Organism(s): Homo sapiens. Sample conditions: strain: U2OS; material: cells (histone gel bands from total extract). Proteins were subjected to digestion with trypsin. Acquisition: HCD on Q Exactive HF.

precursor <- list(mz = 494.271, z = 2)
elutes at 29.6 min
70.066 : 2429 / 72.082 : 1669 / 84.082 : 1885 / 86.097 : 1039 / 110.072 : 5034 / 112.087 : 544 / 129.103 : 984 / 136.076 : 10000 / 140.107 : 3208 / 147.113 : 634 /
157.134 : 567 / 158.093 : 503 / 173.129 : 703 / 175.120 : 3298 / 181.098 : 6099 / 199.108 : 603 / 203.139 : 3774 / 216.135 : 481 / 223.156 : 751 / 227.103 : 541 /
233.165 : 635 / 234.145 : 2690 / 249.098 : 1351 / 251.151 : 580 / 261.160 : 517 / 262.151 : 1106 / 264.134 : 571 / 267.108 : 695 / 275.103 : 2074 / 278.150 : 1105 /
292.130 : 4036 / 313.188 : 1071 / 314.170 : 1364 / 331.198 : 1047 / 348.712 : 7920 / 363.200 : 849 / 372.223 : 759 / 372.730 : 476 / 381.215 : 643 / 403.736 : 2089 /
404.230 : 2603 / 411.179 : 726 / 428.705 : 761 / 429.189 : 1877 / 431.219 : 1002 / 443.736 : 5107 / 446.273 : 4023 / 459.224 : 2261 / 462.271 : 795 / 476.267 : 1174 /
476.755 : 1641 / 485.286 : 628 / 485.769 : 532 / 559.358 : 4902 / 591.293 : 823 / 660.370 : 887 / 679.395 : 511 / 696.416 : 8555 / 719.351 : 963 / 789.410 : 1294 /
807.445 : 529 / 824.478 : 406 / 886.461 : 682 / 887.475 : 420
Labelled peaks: 175.12 [y1] | 262.15 [y2] | 446.27 [y3] | 559.36 [y4] | 696.42 [y5] | 348.71 [y5²⁺] | 824.48 [y6] | 292.13 [b2] | 429.19 [b3] | 158.09 [y1-NH3] | 679.40 [y5-NH3] | 807.45 [y6-NH3] | 403.74 [y6-H2O²⁺] | 404.23 [y6-NH3²⁺] | 275.10 [b2-NH3] | 411.18 [b3-H2O] | 264.13 [a2] | 223.16 [int HI-CO] | 251.15 [int HI] | 86.10 [imm(L/I)] | 110.07 [imm(H)] | 112.09 [imm(R-NH3)] | 136.08 [imm(Y)]
Leading candidate: YQHIK[+56.0262]SR
Certainty: 0.90
Other contenders: none
Chemical formula: C44H70N14O12 | Monoisotopic mass: 986.5298 Da | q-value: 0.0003 | Source protein: Centrosomal protein of 41 kDa (CEP41, Q9BYV8) | Order not fixed by the main ion series: none